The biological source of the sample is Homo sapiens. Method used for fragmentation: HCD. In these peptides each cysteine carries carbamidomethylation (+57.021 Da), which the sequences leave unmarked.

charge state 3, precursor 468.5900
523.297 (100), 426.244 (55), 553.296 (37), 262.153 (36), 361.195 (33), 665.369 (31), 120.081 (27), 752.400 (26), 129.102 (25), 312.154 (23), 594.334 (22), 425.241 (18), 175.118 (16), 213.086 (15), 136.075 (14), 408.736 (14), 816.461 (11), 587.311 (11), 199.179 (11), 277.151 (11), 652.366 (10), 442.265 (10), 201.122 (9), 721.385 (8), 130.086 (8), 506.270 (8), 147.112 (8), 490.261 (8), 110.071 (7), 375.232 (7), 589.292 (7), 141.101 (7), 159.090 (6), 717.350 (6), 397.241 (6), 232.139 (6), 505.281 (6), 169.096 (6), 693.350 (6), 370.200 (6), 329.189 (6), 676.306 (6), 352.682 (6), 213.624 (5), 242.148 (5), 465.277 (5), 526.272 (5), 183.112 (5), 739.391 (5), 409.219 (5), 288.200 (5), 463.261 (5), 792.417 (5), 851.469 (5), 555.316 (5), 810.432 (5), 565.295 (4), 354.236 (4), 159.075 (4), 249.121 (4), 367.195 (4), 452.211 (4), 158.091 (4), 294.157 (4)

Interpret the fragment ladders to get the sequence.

The neutral mass calculated from the precursor m/z 468.5900 and charge 3+ is 1402.748 Da.

y ladder, starting at 19.018 for water plus a proton, read from the C-terminus:
y1 175.118: +156.100 = R
y3 329.189: +154.071 = possibly G + P
y4 426.244: +97.055 = P
y5 523.297: +97.053 = P
y6 594.334: +71.037 = A
y7 665.369: +71.035 = A
y8 752.400: +87.031 = S
y9 851.469: +99.069 = V
Spacing between the final y ion and MH+: 552.29 = an unread stretch

For the b series, read from the N-terminus and start from a proton (1.007):
b2 213.086: +212.079 = possibly D + P
b3 312.154: +99.068 = V
b4 425.241: +113.087 = L/I
b5 553.296: +128.055 = Q
b6 652.366: +99.070 = V
b7 739.391: +87.025 = S
b8 810.432: +71.041 = A

So far the sequence reads <gap 212.079>VLQVSAAPP<gap 154.071>R, with masses in place of the unread parts. Any L could be I.

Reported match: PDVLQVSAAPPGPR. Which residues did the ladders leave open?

Gap 212.079 -> PD (212.080)
Gap 154.071 -> GP (154.074)
Calculated mass 1402.757 Da; observed 1402.748 Da.

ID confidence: 99%
Labelled peaks: 141.101 = internal-AP-CO; 158.091 = y1-NH3; 159.075 = internal-SA; 169.096 = internal-AP; 175.118 = y1; 213.086 = b2; 213.624 = y4(2+); 242.148 = internal-LQ; 262.153 = y5(2+); 312.154 = b3; 329.189 = y3; 397.241 = a4; 409.219 = y4-NH3; 425.241 = b4; 426.244 = y4; 506.270 = y5-NH3; 523.297 = y5; 553.296 = b5; 594.334 = y6; 652.366 = b6; 665.369 = y7; 721.385 = b7-H2O; 739.391 = b7; 752.400 = y8; 792.417 = b8-H2O; 810.432 = b8; 851.469 = y9